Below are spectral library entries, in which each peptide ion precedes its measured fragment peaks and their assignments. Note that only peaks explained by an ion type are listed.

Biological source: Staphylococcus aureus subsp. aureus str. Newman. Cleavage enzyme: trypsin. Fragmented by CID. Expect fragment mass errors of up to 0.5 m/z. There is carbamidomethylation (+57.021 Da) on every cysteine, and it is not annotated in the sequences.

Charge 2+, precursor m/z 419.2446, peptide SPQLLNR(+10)
157.11:122 (a2)
185.12:249 (b2 or y1)
295.19:68 (b3-18)
299.20:361 (y2)
313.25:74 (b3)
375.75:1000 (y6^2)
408.31:200 (b4-18)
410.43:950 (prec-18^2)
412.39:790 (y3)
426.35:147 (b4)
521.37:64 (b5-18)
525.46:839 (y4)
539.43:119 (b5)
636.47:163 (b6-17 or y5-17)
653.54:717 (y5)
Estimated confidence: 0.99

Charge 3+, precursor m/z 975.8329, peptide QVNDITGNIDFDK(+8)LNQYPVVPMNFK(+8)
439.13:69 (b4-18)
440.20:101 (b4-17)
570.31:46 (b5)
644.23:309 (y5)
645.39:83 (y5 iso1)
654.42:59 (b6-17)
743.51:48 (y6)
846.03:51 (y14-18^2)
904.28:206 (b16-17^2)
912.71:44 (b16^2)
928.65:135 (y15^2)
938.56:112 (b9-17)
939.56:1000 (y8)
940.64:303 (y8 iso1)
1083.34:87 (b19-18^2)
1099.85:104 (y18^2)
1102.71:239 (y9)
1103.71:61 (y9 iso1)
1128.09:384 (y19^2)
1132.73:179 (b20-18^2)
1141.97:99 (b20^2)
1178.54:451 (y20^2)
1213.62:42 (y10-17)
1235.57:303 (y21^2)
1292.73:60 (y22^2)
1349.97:381 (y23^2)
1678.89:45 (b15-17)
Estimated confidence: 0.99

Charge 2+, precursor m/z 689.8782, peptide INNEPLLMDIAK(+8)
226.14:23 (y2)
228.17:39 (b2)
325.15:25 (b3-17)
342.25:27 (b3)
443.31:34 (a4)
453.40:27 (b4-18)
454.33:161 (y4 or b4-17)
471.23:190 (b4)
576.45:35 (y10^2)
585.43:78 (y5)
633.52:64 (y11^2)
663.49:31 (b6-18)
680.78:87 (prec-18^2)
698.46:56 (y6)
777.45:24 (b7-17)
907.66:114 (b8-18)
908.62:1000 (y8)
925.63:50 (b8)
1037.54:120 (y9)
1040.68:26 (b9)
1151.75:221 (y10)
1153.63:16 (b10)
1207.68:17 (b11-17)
1224.70:25 (b11)
Estimated confidence: 0.99

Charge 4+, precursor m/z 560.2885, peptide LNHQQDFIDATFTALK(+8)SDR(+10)
442.36:96 (b7^2)
498.92:88 (b8^2)
528.75:100 (y9^2)
564.50:22 (y10^2)
621.29:151 (b5)
622.04:1000 (y11^2)
678.48:432 (y12^2)
736.39:27 (b6)
751.84:86 (y13^2)
883.46:90 (b7)
884.44:46 (b7 iso1)
Estimated confidence: 0.99

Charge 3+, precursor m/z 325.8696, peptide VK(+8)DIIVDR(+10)
185.19:24 (y1)
200.11:136 (y3^2)
256.69:30 (y4^2)
289.15:500 (b5^2)
300.19:162 (y2)
338.75:52 (b6^2)
399.29:1000 (y3)
400.45:17 (y3 iso1)
439.05:69 (y7^2)
464.37:176 (b4)
577.49:122 (b5)
Estimated confidence: 0.98